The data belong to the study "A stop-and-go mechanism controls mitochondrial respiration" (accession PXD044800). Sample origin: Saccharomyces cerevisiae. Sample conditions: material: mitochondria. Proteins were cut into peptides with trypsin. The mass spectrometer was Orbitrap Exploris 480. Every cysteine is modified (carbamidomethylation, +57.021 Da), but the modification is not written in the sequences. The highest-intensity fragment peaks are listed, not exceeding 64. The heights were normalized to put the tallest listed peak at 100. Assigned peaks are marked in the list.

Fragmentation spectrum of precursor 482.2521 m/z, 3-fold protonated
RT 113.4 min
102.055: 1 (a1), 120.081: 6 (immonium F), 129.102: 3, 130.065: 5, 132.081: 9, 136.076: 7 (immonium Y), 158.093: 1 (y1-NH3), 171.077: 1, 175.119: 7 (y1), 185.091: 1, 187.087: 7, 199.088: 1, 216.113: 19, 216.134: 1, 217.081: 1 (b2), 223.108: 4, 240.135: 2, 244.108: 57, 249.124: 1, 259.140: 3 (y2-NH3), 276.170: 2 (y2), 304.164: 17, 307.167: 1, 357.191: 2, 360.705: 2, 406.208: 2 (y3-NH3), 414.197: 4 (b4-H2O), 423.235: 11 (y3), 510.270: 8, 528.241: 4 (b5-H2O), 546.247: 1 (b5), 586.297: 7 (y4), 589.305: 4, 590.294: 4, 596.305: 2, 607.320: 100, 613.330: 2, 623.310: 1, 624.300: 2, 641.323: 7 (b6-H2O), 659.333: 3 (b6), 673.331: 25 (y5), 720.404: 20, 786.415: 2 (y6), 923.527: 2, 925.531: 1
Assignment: ESSKNLLSYFTR (confidence 99%)
Formula: C64H101N17O21 | Precursor error: -0.9 ppm | Intensity explained: 26% | Bonds covered: 8 of 11 | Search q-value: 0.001 | Protein's organism: Saccharomyces cerevisiae | Observed mass: 1443.734 Da | Residues whose order the peaks leave open: E1-S2, S3-N5